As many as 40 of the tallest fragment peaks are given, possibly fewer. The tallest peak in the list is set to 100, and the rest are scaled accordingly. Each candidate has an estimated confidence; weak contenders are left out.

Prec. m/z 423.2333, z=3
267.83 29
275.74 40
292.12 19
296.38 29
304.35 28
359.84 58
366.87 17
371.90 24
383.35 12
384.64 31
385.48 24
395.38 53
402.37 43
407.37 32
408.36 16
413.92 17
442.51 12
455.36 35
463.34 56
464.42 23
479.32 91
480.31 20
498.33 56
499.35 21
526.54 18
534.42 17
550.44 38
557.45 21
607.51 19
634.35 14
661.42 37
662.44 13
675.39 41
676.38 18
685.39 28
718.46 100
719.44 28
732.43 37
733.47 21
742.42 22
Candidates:
1. K[Label:13C(6)15N(2)]SLAAAGYDVEK[Label:13C(6)15N(2)] (99%)
Mods: a heavy SILAC label on K1 and a heavy SILAC label on K12
Molecular formula: C43[13C]12H90N10[15N]4O19
Error: -0.8 ppm
Explained intensity: 49%
Taxon: Mus musculus
Order not shown by the fragments: K1-A5, V10-K12
Ions assigned: b6++ at 275.74, b7++ at 304.35, y6++ at 359.84, y3 at 383.35, y7++ at 395.38, b5 at 479.32, y4 at 498.33, y4 isotope at 499.35, b6 at 550.44, b11++ or y11-H2O++ at 557.45, b7 at 607.51, y5 at 661.42, y5 isotope at 662.44, y6 at 718.46, y6 isotope at 719.44

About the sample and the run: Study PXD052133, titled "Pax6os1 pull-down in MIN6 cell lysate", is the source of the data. The specimen is from Mus musculus. Streptavidin-aptamer tagged RNA bait on streptavidin beads, incubated with SILAC MIN6 lysate (heavy: Pax6os1; light: Slc16a1 3' UTR control), biotin elution; Orbitrap Fusion LC-MS/MS. Recorded for this sample: strain: MIN6; material: cell lysate; treatment: RNA pull-down; bait: Pax6os1 (heavy) mixed with Slc16a1 3' UTR control (light). The peptides come from proteins digested with trypsin. Recorded with CID fragmentation (instrument: Orbitrap Fusion). Fragment m/z values are accurate only to about 0.5.